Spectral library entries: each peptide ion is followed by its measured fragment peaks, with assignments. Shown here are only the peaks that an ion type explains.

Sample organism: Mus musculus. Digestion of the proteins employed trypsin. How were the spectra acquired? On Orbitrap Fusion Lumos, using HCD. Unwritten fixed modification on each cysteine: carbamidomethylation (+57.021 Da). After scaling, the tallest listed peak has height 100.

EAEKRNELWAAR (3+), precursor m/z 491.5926
(485.588, 100) "prec-H2O 3+"
(503.273, 51) "y(4)"
(317.193, 23) "y(3)"
(636.842, 22) "y(10) 2+"
(175.119, 17) "y(1)"
(572.324, 17) "y(9) 2+"
(616.361, 10) "y(5)"
(672.362, 10) "y(11) 2+"
(173.092, 8) "a(2)"
(159.092, 8) "imm(W)"
(448.577, 8) "y(11) 3+"
(485.263, 7) "y(4)-H2O"
(839.394, 6) "b(7)-H2O"
(476.747, 6) "b(8)-H2O 2+"
(243.627, 6) "y(4)-NH3 2+"
(420.205, 5) "b(7)-H2O 2+"
(246.156, 5) "y(2)"
(183.076, 5) "b(2)-H2O"
(508.279, 5) "y(8) 2+"
(201.087, 3) "b(2)"
Confidence in the match: firm, 99%

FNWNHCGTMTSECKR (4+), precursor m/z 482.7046
(120.081, 100) "imm(F)"
(679.319, 44) "y(5)"
(780.368, 33) "y(6)"
(592.287, 25) "y(4)"
(683.788, 17) "y(11) 2+"
(456.201, 15) "y(7) 2+"
(159.092, 14) "imm(W)"
(463.244, 13) "y(3)"
(594.243, 12) "y(14) 3+"
(262.118, 12) "b(2)"
(556.232, 12) "y(13) 3+"
(175.119, 12) "y(1)"
(615.249, 11) "y(10) 2+"
(340.163, 10) "y(5) 2+"
(740.814, 9) "y(12) 2+"
(911.418, 8) "y(7)"
(478.451, 8) "prec-NH3 4+"
(390.687, 8) "y(6) 2+"
(232.125, 7) "y(3) 2+"
(245.092, 7) "b(2)-NH3"
Confidence in the match: firm, 99%

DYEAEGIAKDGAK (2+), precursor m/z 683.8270
(251.102, 100) "a(2)"
(759.436, 62) "y(8)"
(279.098, 56) "b(2)"
(959.520, 50) "y(10)"
(888.477, 42) "y(9)"
(408.139, 41) "b(3)"
(589.330, 36) "y(6)"
(1088.549, 26) "y(11)"
(275.171, 19) "y(3)"
(626.324, 16) "y(12) 2+"
(480.263, 16) "y(10) 2+"
(479.176, 15) "b(4)"
(518.295, 15) "y(5)"
(147.113, 15) "y(1)"
(129.102, 14) "y(1)-H2O"
(544.785, 13) "y(11) 2+"
(536.278, 13) "y(11)-NH3 2+"
(702.417, 13) "y(7)"
(675.317, 10) "prec-NH3 2+"
(1092.480, 10) "b(10)"
(535.779, 10) "y(11)-H2O 2+"
(674.830, 9) "prec-H2O 2+"
(390.199, 9) "y(4)"
(1070.549, 9) "y(11)-H2O"
(136.075, 8) "imm(Y)"
Confidence in the match: firm, 99%